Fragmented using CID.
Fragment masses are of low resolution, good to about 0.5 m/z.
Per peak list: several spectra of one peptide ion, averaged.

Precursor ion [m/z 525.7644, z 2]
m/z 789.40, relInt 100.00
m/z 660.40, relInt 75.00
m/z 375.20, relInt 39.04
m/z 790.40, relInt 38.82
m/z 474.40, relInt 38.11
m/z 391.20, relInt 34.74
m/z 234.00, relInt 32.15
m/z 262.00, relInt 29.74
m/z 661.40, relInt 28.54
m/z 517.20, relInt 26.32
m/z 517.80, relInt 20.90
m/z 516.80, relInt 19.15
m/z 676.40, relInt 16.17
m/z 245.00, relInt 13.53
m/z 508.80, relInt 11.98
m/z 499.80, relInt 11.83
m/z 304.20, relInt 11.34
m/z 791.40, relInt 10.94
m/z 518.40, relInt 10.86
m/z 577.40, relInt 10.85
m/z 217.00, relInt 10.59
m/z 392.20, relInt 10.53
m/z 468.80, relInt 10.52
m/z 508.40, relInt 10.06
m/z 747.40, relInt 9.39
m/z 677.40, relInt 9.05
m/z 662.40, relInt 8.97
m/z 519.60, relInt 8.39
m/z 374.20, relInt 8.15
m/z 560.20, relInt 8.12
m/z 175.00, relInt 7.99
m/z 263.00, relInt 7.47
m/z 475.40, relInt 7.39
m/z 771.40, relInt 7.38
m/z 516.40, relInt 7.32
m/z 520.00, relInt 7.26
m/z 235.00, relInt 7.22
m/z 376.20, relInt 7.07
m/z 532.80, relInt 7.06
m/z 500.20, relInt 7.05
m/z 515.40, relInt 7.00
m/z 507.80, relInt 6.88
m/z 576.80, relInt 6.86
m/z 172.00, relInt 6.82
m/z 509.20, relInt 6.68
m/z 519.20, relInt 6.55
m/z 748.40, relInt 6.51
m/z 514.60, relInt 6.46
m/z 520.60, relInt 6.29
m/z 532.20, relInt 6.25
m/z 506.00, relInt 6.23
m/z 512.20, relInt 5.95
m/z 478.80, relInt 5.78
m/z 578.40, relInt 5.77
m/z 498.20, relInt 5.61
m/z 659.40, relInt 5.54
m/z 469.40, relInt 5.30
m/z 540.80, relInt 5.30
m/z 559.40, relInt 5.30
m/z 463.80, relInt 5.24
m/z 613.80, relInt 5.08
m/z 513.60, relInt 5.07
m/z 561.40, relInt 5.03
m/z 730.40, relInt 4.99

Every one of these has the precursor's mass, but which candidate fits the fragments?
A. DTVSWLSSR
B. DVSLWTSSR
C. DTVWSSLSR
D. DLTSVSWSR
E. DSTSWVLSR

Best fit: E
Matched b and y ions per candidate: 4 for A, 4 for B, 6 for C, 4 for D and 12 for E.

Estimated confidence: high, 99%
Peak identities: {"262.00": "y2", "375.20": "y3", "474.40": "y4", "660.40": "y5", "747.40": "y6", "304.20": "b3", "391.20": "b4", "577.40": "b5", "676.40": "b6", "789.40": "b7", "730.40": "y6-NH3", "771.40": "b7-H2O", "516.80": "parent-H2O 2+", "376.20": "y3 iso1", "392.20": "b4 iso1", "475.40": "y4 iso1", "661.40": "y5 iso1", "677.40": "b6 iso1", "790.40": "b7 iso1"}